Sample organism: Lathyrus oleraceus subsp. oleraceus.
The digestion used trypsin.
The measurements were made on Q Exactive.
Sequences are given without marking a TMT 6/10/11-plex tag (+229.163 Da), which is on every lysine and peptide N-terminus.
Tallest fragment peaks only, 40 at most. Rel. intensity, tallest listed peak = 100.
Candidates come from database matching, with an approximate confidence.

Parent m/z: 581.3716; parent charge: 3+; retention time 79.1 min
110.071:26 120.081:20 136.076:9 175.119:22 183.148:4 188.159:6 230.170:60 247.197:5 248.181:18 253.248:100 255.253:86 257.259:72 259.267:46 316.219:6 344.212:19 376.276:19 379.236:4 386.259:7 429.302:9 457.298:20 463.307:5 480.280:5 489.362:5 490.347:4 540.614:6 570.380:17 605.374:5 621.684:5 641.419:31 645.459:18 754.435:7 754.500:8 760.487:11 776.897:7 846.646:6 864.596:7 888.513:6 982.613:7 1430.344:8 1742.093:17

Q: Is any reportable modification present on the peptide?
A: No, nothing to report.

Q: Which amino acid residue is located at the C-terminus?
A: It is arginine (R).

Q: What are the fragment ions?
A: 175.119 y1 | 230.170 intact tag | 316.219 a1 | 344.212 b1 | 429.302 a2 | 457.298 b2 | 570.380 b3 | 641.419 b4 | 645.459 y3 | 754.500 b5 | 760.487 y4 | 982.613 b7 | 1742.093 parent

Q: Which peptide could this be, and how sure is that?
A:
1. NLLALIDDLKR, very high

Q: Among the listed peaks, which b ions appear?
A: b1, b2, b3, b4, b5 and b7.

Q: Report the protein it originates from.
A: Glycosyltransferase (KIW84_041080, A0A9D4XC23, Pisum sativum), residues 474 to 484.

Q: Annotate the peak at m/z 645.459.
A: The peak at m/z 645.459 is assigned to y3, which represents the last 3 residues (LKR), charge 1+.

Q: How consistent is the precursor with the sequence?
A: The expected m/z is 581.3695, making the error +3.6 ppm.